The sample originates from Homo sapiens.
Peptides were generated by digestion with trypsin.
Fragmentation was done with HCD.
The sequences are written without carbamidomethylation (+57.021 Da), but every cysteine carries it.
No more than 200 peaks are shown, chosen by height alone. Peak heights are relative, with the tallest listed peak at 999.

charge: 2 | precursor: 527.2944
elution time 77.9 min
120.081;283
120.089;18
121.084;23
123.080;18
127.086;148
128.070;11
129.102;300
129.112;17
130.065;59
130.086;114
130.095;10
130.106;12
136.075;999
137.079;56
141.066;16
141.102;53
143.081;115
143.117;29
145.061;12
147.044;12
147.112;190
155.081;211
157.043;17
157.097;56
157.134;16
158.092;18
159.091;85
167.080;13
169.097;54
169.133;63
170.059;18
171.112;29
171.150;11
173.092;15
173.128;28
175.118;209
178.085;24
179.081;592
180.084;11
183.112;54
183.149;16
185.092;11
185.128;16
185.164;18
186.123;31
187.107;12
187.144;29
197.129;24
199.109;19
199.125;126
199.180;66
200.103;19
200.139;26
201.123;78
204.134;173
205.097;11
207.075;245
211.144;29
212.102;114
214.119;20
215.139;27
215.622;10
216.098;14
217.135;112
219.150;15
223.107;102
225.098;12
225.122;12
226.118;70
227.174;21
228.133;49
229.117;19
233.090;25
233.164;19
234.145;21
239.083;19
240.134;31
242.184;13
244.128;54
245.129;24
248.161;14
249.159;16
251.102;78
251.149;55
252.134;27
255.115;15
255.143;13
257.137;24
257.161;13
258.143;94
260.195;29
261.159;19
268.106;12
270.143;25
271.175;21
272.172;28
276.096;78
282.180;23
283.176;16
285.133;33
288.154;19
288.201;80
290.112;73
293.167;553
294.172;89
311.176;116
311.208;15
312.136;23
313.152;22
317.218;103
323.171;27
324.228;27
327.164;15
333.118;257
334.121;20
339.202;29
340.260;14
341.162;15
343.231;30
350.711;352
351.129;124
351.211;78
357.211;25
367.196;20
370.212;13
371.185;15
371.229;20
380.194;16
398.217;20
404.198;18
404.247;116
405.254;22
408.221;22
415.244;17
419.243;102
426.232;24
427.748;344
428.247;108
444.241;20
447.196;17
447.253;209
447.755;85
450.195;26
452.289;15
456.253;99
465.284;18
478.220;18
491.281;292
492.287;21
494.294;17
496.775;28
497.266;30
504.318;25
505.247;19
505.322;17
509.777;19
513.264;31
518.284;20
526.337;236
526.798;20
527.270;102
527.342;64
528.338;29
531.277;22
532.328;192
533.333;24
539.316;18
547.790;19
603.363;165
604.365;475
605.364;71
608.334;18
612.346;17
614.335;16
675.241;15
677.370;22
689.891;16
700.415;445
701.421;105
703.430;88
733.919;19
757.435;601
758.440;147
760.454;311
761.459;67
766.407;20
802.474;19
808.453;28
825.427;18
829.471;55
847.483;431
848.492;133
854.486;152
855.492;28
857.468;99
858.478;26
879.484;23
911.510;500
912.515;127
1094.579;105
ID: (+43.01)-VGPGPALMLR (confidence 99%)
PTMs: carbamylation on the N-terminus | Precursor error: -5.5 ppm | Matched intensity: 27% | Bond coverage: 9 of 9 | Precursor neutral mass: 1052.574 Da
Peaks accounted for:
m/z 129.112: imm. R
m/z 143.081: b1
m/z 158.092: y1-NH3
m/z 175.118: y1
m/z 200.103: b2
m/z 212.102: int. GPG
m/z 226.118: int. GPA
m/z 252.134: int. PGP
m/z 271.175: y2-NH3
m/z 282.180: int. PAL
m/z 288.201: y2
m/z 323.171: int. PGPA
m/z 339.202: int. GPAL
m/z 350.711: y6(2+)
m/z 351.211: y6(2+) isotope
m/z 419.243: y3
m/z 427.748: y8(2+)
m/z 428.247: y8(2+) isotope
m/z 532.328: y4
m/z 533.333: y4 isotope
m/z 603.363: y5
m/z 700.415: y6
m/z 701.421: y6 isotope
m/z 757.435: y7
m/z 758.440: y7 isotope
m/z 854.486: y8
m/z 855.492: y8 isotope
m/z 911.510: y9
m/z 912.515: y9 isotope